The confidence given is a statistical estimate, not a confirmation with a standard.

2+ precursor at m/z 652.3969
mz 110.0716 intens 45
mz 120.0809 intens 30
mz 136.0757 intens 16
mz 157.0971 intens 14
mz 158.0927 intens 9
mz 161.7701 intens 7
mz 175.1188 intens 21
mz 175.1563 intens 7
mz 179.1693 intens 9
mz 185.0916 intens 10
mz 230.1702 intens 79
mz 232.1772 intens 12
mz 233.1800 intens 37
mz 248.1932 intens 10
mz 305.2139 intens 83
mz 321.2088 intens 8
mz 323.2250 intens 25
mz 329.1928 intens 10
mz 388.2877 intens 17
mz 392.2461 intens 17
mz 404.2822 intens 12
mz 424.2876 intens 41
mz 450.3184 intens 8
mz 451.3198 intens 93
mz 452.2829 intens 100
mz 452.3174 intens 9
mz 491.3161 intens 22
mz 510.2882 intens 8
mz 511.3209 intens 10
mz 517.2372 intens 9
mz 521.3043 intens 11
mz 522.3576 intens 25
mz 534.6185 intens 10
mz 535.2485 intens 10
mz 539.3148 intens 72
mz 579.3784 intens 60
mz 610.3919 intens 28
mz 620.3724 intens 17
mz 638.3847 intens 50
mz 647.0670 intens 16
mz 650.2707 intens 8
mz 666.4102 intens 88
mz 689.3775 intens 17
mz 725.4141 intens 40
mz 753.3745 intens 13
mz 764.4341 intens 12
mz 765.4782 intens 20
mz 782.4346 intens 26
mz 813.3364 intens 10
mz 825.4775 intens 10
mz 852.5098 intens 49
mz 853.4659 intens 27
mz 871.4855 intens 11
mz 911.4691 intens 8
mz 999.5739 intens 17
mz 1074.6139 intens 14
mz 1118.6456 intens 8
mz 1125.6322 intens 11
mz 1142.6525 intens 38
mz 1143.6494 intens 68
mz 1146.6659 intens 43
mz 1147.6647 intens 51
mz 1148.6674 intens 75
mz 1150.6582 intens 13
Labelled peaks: 451.3198 = y1, 522.3576 = y2, 579.3784 = y3, 666.4102 = y4, 765.4782 = y5, 852.5098 = y6, 452.2829 = b1, 539.3148 = b2, 638.3847 = b3, 725.4141 = b4, 782.4346 = b5, 853.4659 = b6, 521.3043 = b2-18, 620.3724 = b3-18, 424.2876 = a1, 511.3209 = a2, 610.3919 = a3, 825.4775 = a6, 120.0809 = imm F, 305.2139 = intact tag
Shortlist:
1. (+304.21)-FSVSGAK(+304.21) 0.99
Modified residues: a TMTpro tag on the N-terminus and a TMTpro tag on K7
Monoisotopic mass: 1302.7793 Da
Precursor mass error: -0.0 ppm
Intensity explained: 50%
Bonds covered: 6 of 6
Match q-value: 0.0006
Protein match: Neuroblast differentiation-associated protein AHNAK (AHNAK, Q09666)
Protein positions: 439-445
Organism: Homo sapiens

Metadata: Taxon: Homo sapiens. Conditions of this sample: strain: PC3; fraction: 18. Digested with trypsin. MS instrument: Q Exactive | fragmentation: HCD.